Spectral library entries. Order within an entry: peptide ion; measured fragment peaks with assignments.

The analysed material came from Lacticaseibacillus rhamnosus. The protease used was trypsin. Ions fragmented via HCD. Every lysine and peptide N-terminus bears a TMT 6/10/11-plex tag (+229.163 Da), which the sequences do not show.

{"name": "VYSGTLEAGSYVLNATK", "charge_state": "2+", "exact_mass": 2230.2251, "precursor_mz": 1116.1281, "peak_mz": [228.893,1107.612,230.170,767.766,2074.116,761.308,191.931,491.366,1107.119,376.275,775.488,250.688,1181.667,1252.711,1325.483,1050.570,122.845,487.236,1381.756,737.401,124.015,250.702,191.942,124.070,761.395,767.839,122.840,662.402,190.330,1411.288,329.238,151.656,1194.626,491.302,979.530,191.911,492.300,1212.731,1353.401,190.340,1161.155,548.363,1357.963,491.407,1325.307,1685.347,1353.580,765.577,1737.780,2196.213,2032.186,767.518,1037.635,1049.045,150.176,151.648,150.290,122.830,510.177,111.245,420.324,189.111,190.300,148.297], "int": [100.0,69.4,62.2,59.7,58.1,50.0,49.6,49.2,46.5,41.9,41.8,41.0,40.4,38.7,36.0,35.8,35.7,34.5,34.3,32.5,32.3,31.5,30.9,30.8,30.1,29.0,28.6,28.5,27.9,27.5,27.5,27.4,27.4,24.9,23.5,23.0,22.7,22.6,21.9,21.6,21.6,21.5,21.4,20.7,19.9,19.8,19.2,18.9,18.9,18.8,18.6,18.4,18.3,18.3,17.4,17.3,16.8,16.7,16.6,15.9,15.9,15.5,15.4,15.1], "ann": ["","parent-17^2+","intact tag","","","","","","parent-18^2+","y1","y5","","y9","y10","","b8","","","y11","b5","","","","","","","","y4","","","b1","","b10","","b7","","b2","","","","","y3","","","","","","","","","","","y7","","","","","","","","","","",""]}
Certainty: high, 99%

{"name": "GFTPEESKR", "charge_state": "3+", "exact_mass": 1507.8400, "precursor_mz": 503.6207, "peak_mz": [676.365,274.187,482.289,586.340,675.863,374.729,230.171,175.119,402.250,535.307,618.338,667.855,310.208,488.945,761.401,644.366,497.619,767.721,642.367,640.344,491.350,530.313,667.352,1194.597,602.384,487.259,343.254,434.260,191.933,643.865,228.885,250.686,481.955,974.548,487.777,151.651,653.868,1325.676,122.837,466.279,110.071,1353.412,761.294,1015.542,250.705,191.945,315.258,731.424,176.159,120.081,1161.315,436.760,479.261,585.838,636.873,376.275,609.340,190.323,227.102,158.092,853.195,191.963,706.366,287.227], "int": [100.0,76.8,65.4,61.3,45.8,24.8,24.3,23.1,20.3,18.2,17.7,13.5,13.4,13.1,12.7,12.1,11.8,11.7,10.8,10.1,9.8,9.8,8.6,7.6,7.4,7.3,7.1,7.1,6.7,6.4,5.9,5.9,5.7,5.6,5.6,5.2,5.2,4.8,4.6,4.5,4.5,4.3,4.2,4.0,3.9,3.8,3.8,3.7,3.7,3.6,3.6,3.6,3.5,3.5,3.5,3.4,3.4,3.3,3.2,3.2,3.2,3.2,3.2,3.2], "ann": ["","","","","","y4^2+","intact tag","y1","","b3","","","y3^2+","","b5","","parent-18^3+","","","","","","","","y3-17","","","b2","","","","","","y6","y6^2+","","","","","","","","","","","","","y4-17","","F immonium","","","y6-17^2+","","","","","","","y1-17","","","",""]}
Certainty: high, 99%

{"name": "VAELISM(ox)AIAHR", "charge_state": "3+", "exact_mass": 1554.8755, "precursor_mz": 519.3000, "peak_mz": [642.403,529.319,567.337,737.407,767.680,491.338,496.300,487.373,761.505,250.688,801.402,383.215,1325.319,228.893,755.489,190.378,650.375,191.936,122.834,248.656,191.924,151.646,175.119,312.179,497.967,151.654,400.278,235.075,491.382,401.206,614.406,150.696,767.777,341.210,767.933,1353.855,1427.866,122.840,1161.099,153.066,122.821,492.298,177.770,719.400,150.628,191.900,487.925,619.324,144.625,133.155,133.103,132.229], "int": [100.0,89.7,44.2,43.8,35.1,31.5,26.2,26.2,26.0,25.5,25.4,24.6,24.3,23.9,21.9,20.0,19.4,18.5,17.3,16.5,15.6,15.1,14.1,13.7,13.5,12.5,12.2,11.9,11.8,11.5,11.1,10.9,10.9,10.5,10.4,10.3,10.2,10.0,9.5,9.4,9.1,8.6,8.5,8.3,8.3,7.8,7.7,7.6,7.0,6.4,5.3,4.2], "ann": ["b4","b3","y5","y7-64","","","y4","","","","y7","y3","","","b5","","y6-64","","","y4^2+","","","y1","y2","parent-64^3+","","b2","int. SM(ox)","","y7^2+","a4","","","","","","","","","","","","","","","","","","","","",""]}
Certainty: high, 99%

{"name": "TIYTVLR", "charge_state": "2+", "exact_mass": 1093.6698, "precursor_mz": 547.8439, "peak_mz": [937.552,175.119,708.413,936.551,807.481,525.829,230.170,607.365,271.176,865.514,444.302,920.562,690.402,538.837,764.467,331.218,789.469,158.092,651.381,919.531,767.556,156.113,779.488,893.523,303.223,176.160,112.087,664.386,488.319,116.071,761.492,188.159,228.893,354.710,136.076,250.628,288.203,892.527,122.807,763.454,370.245,416.306,491.205,939.570,175.156,287.192,381.242,191.917,345.705,191.890,115.087,767.766,250.668,964.553,395.239,487.391,387.272,579.372,190.378,151.612,122.821,847.504,185.103,471.293], "int": [100.0,74.8,42.6,39.2,36.6,21.6,21.3,18.8,18.3,15.4,14.9,14.6,14.0,13.8,13.7,13.1,11.1,11.0,9.9,7.2,6.9,6.0,5.9,5.5,5.5,5.2,5.0,4.4,4.3,4.2,4.2,4.2,4.0,3.9,3.7,3.5,3.4,3.2,3.2,3.1,3.1,3.0,3.0,3.0,2.8,2.7,2.7,2.7,2.6,2.4,2.4,2.4,2.3,2.3,2.3,2.2,2.2,2.1,2.1,2.1,2.0,2.0,2.0,1.9], "ann": ["","y1","b4","","b5","","intact tag","b3","y2-17","","b2","b6","b4-18","parent-18^2+","y6","b1","b5-18","y1-17","y5","","","","a5","","a1","","R-17 immonium","","y4","","","","","","Y immonium","","y2","","","","y3-17","a2","","","","","","","","","","","","","","","y3","a3","","","","","","y4-17"]}
Certainty: high, 99%